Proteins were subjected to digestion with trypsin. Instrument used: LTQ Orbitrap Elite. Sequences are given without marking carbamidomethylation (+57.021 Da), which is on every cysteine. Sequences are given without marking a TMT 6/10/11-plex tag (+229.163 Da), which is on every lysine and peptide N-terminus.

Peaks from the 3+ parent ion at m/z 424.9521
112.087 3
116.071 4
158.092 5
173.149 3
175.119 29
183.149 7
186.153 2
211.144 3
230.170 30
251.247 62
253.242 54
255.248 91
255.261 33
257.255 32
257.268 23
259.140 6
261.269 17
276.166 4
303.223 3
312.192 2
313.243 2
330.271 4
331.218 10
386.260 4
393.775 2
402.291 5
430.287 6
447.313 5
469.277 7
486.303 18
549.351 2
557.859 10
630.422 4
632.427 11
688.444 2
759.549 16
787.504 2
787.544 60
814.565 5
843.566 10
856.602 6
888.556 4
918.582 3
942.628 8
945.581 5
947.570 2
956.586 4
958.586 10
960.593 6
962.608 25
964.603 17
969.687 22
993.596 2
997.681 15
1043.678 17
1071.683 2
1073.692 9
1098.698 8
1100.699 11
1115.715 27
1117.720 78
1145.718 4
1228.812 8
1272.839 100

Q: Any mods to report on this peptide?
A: No modifications to list.

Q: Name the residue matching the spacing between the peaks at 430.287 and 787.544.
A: Gap 357.257: lysine (K) with a TMT 6/10/11-plex tag, residue mass 357.258.

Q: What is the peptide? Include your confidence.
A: TVKPITR (prob. 98%)

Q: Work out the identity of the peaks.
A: 175.119 [y1 +R] | 276.166 [y2 +T] | 486.303 [y4 +PI] | 843.566 [y5 +K] | 942.628 [y6 +V] | 331.218 [b1 +T] | 430.287 [b2 +V] | 787.544 [b3 +K] | 997.681 [b5 +PI] | 158.092 [y1-NH3] | 259.140 [y2-NH3] | 469.277 [y4-NH3] | 303.223 [a1] | 402.291 [a2] | 759.549 [a3] | 969.687 [a5] | 1272.839 [p] | 312.192 [PIT internal] | 112.087 [imm R-NH3] | 230.170 [cleaved tag]

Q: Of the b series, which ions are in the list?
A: b1, b2, b3 and b5.

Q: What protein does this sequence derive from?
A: Cytochrome P450 family 27 subfamily A member 3 (A0A3Q2EI31), residues 500 to 506; number of other genes with the same peptide: 1.